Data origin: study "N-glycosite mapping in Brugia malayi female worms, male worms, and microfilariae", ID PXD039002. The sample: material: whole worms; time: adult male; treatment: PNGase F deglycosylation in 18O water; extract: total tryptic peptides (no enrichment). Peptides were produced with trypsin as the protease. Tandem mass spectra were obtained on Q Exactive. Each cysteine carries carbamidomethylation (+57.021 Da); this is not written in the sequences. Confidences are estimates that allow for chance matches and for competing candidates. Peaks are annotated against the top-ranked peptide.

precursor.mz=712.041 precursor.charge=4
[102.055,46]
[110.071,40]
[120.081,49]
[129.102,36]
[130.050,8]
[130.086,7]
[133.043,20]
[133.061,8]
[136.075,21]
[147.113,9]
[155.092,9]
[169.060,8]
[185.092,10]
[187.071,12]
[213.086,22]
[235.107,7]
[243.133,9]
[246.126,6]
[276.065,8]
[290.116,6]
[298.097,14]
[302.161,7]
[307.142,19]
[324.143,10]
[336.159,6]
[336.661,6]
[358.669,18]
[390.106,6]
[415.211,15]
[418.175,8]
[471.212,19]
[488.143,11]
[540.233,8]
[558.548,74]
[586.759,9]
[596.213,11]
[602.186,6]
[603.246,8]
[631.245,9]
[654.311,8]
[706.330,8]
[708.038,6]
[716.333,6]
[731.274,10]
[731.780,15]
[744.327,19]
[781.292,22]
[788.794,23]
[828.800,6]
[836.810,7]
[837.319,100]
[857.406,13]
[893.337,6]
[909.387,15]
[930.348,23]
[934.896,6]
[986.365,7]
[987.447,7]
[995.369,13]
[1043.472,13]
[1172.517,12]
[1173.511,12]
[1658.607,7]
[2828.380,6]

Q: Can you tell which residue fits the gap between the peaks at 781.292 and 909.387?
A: For a gap of 128.095, the match is lysine (K), with residue mass 128.095.

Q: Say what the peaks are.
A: y1 +K = 147.113; y2 +C = 307.142; y4 +CE = 596.213; y6 +GQ = 781.292; y7 +K = 909.387; y11^2 = 731.274; y12^2 +D = 788.794; y13^2 +P = 837.319; y13^3 = 558.548; y15^2 +GE = 930.348; b3 +FWH = 471.212; b4 +C = 631.245; b5 +L = 744.327; b6 +L = 857.406; b8 +EG = 1043.472; b9 +E = 1172.517; b9^2 = 586.759; y1-18 = 129.102; y1-17 = 130.086; y2-17 = 290.116; y3-18 = 418.175; y13-17^2 = 828.800; y14-17^2 = 893.337; y16-17^2 = 986.365; a4 = 603.246; a5 = 716.333; int(EG-18) = 169.060; int(PD-28) = 185.092; int(EG) = 187.071; int(PD) = 213.086; int(LE) = 243.133; int(DC) = 276.065; int(HC) = 298.097; int(WH) = 324.143; int(CDN) = 390.106; int(PDCD) = 488.143; int(PDCDN) = 602.186; imm E = 102.055; imm H = 110.071; imm F = 120.081; imm C(cam) = 133.043; imm Y = 136.075; y11^2 M+1 = 731.780; b9 M+1 = 1173.511

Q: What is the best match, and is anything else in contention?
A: FWHCLLEGEPDCDNYKGQCECK, probability 0.99

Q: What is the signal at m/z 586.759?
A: m/z 586.759 is due to b9^2, that is, the first 9 residues (FWHCLLEGE), charge 2+.